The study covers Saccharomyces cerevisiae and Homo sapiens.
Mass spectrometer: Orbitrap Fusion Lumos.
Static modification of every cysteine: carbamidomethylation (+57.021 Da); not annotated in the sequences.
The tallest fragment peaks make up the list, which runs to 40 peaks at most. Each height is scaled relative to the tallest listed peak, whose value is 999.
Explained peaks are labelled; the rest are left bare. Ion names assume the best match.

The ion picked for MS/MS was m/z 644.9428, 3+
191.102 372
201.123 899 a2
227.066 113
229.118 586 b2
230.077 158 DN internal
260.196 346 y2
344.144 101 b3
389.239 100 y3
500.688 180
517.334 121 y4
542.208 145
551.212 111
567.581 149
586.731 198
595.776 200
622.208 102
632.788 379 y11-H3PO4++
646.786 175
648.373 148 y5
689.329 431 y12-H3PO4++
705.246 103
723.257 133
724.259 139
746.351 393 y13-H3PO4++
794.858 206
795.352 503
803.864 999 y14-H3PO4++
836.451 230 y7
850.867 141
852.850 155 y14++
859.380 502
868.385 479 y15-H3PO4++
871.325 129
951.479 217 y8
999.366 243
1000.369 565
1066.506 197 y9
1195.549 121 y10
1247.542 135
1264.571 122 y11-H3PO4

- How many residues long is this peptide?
  16 residues long.

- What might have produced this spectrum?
  VEDNLS[Phospho]EDDSTMKELK, 0.99

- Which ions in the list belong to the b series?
  b2 and b3.

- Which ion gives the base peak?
  mz=803.864; ion=y14-H3PO4++; description=the last 14 residues (DNLSEDDSTMKELK), charge 2+ after loss of phosphoric acid